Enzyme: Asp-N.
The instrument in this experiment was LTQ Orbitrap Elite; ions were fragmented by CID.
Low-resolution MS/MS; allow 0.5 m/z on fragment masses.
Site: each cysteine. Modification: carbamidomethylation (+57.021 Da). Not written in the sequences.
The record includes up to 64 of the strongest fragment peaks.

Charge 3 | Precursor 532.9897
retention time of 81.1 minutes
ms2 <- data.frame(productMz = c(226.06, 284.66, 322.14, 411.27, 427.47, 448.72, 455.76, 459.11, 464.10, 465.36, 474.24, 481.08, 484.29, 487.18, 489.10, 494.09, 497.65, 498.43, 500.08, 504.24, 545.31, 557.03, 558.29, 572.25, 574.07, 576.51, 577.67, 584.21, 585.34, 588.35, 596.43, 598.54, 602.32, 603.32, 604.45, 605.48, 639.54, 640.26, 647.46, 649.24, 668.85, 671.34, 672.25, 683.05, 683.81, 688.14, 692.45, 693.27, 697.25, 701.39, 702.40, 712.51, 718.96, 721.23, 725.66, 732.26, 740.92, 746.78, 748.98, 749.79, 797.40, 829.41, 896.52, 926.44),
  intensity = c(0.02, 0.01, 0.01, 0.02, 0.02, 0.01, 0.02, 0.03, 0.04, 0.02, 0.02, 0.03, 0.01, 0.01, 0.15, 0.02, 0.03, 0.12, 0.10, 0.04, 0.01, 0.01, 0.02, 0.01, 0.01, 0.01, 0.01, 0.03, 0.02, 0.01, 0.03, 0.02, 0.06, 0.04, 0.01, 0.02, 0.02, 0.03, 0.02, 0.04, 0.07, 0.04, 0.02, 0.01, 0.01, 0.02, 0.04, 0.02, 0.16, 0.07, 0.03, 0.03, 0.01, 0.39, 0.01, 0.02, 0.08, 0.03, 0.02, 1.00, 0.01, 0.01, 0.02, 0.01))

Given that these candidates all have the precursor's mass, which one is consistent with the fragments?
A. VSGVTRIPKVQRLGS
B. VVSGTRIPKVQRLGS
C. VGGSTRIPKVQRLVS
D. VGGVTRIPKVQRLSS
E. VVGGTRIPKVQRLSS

C, which is VGGSTRIPKVQRLVS. b and y ions matched to peaks: 3 for A, 3 for B, 19 for C, 6 for D and 5 for E.

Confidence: very high, 99%
Ion assignments: [(464.10, "y8++"), (481.08, "y13+++"), (489.10, "b10-H2O++"), (498.43, "b10++"), (500.08, "y14+++"), (602.32, "y5"), (671.34, "b7"), (672.25, "b7 13C"), (692.45, "y12++"), (697.25, "b13++"), (701.39, "y6"), (702.40, "y6 13C"), (721.23, "y13++"), (740.92, "y14-NH3++ or y14-H2O++"), (749.79, "y14++")]